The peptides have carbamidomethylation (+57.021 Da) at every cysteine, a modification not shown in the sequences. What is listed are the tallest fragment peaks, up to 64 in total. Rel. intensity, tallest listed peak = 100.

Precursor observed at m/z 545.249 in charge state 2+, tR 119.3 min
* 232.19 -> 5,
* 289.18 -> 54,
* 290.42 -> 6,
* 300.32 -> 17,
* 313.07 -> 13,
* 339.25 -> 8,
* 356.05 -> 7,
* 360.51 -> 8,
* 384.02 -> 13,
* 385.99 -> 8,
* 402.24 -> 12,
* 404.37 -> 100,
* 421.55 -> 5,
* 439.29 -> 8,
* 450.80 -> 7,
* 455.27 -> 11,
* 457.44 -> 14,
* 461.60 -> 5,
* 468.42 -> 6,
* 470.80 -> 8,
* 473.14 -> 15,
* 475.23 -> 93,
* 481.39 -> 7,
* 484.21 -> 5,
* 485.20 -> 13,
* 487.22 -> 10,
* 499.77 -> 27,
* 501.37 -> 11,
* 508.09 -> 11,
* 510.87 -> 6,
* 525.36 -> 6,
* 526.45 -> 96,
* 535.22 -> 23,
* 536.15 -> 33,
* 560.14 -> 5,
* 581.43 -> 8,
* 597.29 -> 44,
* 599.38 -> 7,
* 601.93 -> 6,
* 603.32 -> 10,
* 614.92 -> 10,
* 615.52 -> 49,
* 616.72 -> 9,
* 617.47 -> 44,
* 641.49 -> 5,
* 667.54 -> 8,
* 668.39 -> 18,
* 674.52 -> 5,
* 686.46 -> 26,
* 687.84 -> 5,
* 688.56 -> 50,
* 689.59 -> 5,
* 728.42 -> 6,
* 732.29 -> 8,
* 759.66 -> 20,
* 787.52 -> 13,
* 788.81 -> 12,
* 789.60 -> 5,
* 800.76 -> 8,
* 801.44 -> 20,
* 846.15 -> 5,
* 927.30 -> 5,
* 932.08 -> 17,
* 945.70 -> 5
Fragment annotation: y3 289.18, y4 404.37, y5 475.23, y7 617.47, y8 688.56, y9 759.66, y11 945.70, b5 402.24, b8 615.52, b9 686.46, b10 801.44, y5-H2O 457.44, y7-H2O 599.38, b4-H2O 313.07, b6-H2O 455.27, b7-H2O 526.45, b9-H2O 668.39, p-H2O++ 536.15, b8 isotope 616.72, y8 isotope 689.59
Call: GSDAAAAAADGGR
Probability correct: 0.99
Formula: C41H68N16O19 | Calculated mass: 1088.4847 Da | Backbone bonds with an ion: 7 of 12 | Stretches of unproven order: G1-S2, D3-A4, G11-R13

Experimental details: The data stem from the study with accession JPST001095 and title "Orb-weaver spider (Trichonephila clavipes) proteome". Sample from Trichonephila clavipes. The sample: material: dragline silk. The protein sample was treated with trypsin for digestion. Recorded on LTQ Orbitrap. Fragment masses are of low resolution, good to about 0.5 m/z.